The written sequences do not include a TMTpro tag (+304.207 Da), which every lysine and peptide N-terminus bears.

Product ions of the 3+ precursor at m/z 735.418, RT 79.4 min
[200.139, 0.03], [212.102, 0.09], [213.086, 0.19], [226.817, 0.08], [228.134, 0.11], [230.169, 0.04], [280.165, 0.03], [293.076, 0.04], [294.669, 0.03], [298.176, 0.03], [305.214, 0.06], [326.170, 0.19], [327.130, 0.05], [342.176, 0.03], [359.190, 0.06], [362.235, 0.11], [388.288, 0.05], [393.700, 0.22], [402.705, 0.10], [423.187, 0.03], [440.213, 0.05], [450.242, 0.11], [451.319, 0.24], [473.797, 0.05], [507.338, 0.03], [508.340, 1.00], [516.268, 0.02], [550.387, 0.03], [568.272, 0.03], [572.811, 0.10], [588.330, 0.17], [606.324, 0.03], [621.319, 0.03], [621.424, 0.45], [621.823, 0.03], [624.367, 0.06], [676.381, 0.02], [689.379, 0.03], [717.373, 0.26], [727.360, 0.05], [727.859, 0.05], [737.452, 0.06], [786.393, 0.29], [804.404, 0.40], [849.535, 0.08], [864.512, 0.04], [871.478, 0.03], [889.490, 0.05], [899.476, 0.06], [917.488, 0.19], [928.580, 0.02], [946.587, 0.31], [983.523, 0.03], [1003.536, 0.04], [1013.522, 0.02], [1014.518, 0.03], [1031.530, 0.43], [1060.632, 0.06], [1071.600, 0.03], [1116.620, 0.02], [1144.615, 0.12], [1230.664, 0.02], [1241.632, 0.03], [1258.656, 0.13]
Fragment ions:
508.340: y2
621.424: y3
1031.530: b7
804.404: b5
946.587: y6
786.393: b5-H2O
717.373: b4
451.319: y1
213.086: int. PD
326.170: int. PDL
917.488: b6
588.330: b3
1258.656: b9
1144.615: b8
362.235: b1
228.134: int. LN
212.102: int. NP
849.535: y5
1060.632: y7
899.476: b6-H2O
305.214: tag ion
473.797: y6^2+
440.213: int. INPD
327.130: int. NPD
889.490: a6
1003.536: a7
200.139: int. LN-CO
342.176: int. NIN
1241.632: b9-NH3
1014.518: b7-H2O isotope
689.379: a4
1013.522: b7-H2O
1116.620: a8
1230.664: a9
928.580: y6-H2O
What it could be: {"GPEESLNINPDLLGK": "secure"}
PTMs: only the fixed ones
Formula: C85[13C]14H164N20[15N]4O31
Monoisotopic mass: 2203.2345 Da
Matched intensity: 79%
Bond coverage: 12 of 14
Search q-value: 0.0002
Neutral mass: 2203.232 Da
Residues whose order the peaks leave open: P2-E3, D11-L12

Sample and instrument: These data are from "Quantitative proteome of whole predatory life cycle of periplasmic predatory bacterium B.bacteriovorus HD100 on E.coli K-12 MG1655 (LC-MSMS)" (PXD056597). The sample is from Bdellovibrio bacteriovorus HD100. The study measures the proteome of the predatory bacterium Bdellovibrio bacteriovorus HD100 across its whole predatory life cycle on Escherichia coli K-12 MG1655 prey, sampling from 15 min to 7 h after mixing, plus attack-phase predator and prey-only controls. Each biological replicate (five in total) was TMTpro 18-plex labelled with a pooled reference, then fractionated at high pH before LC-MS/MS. Conditions of this sample: strain: HD100 and K-12 MG1655; material: cell pellet; genotype: wild type; medium: Ca/HEPES buffer. The digestion used trypsin. Tandem mass spectra were obtained on Orbitrap Fusion Lumos.